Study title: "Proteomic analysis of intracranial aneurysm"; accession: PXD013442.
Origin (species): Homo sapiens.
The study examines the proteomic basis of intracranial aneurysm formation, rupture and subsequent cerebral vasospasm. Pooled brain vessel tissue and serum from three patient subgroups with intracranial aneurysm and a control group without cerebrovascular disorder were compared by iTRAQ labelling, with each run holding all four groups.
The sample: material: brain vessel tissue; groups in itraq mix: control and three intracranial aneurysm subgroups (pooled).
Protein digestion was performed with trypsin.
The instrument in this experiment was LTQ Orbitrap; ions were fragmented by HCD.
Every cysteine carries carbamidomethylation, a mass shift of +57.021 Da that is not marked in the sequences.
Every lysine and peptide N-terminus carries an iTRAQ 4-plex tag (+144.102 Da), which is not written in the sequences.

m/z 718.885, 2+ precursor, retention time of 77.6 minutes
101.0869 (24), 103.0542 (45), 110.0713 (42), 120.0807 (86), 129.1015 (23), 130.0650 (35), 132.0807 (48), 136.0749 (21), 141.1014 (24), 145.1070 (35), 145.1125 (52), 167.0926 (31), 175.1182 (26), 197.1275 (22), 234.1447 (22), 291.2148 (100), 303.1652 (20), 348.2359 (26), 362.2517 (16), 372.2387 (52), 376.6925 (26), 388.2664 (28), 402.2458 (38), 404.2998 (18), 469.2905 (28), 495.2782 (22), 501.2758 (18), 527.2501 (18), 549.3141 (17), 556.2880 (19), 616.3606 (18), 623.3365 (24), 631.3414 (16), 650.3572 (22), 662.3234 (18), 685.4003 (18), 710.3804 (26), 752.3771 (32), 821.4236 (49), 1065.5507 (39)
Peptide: LNPFGNTFLNR
Estimated probability: 90%
Could also be: none in contention
Chemical formula: C63[13C]3H101N18[15N]O17
Matched intensity: 32%
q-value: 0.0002
Protein: EH domain-containing protein 2 (EHD2, Q9NZN4)
Location: 125-135
Precursor neutral mass: 1435.755 Da
Peaks accounted for:
101.0869 24 none
103.0542 45 none
110.0713 42 none
120.0807 86 F immonium
129.1015 23 none
130.0650 35 none
132.0807 48 none
136.0749 21 none
141.1014 24 none
145.1070 35 none
145.1125 52 none
167.0926 31 none
175.1182 26 y1
197.1275 22 none
234.1447 22 none
291.2148 100 none
303.1652 20 none
348.2359 26 none
362.2517 16 none
372.2387 52 b2
376.6925 26 none
388.2664 28 none
402.2458 38 y3
404.2998 18 none
469.2905 28 b3
495.2782 22 none
501.2758 18 none
527.2501 18 none
549.3141 17 y4
556.2880 19 none
616.3606 18 b4
623.3365 24 none
631.3414 16 none
650.3572 22 y5
662.3234 18 none
685.4003 18 none
710.3804 26 parent-NH3^2
752.3771 32 none
821.4236 49 y7
1065.5507 39 y9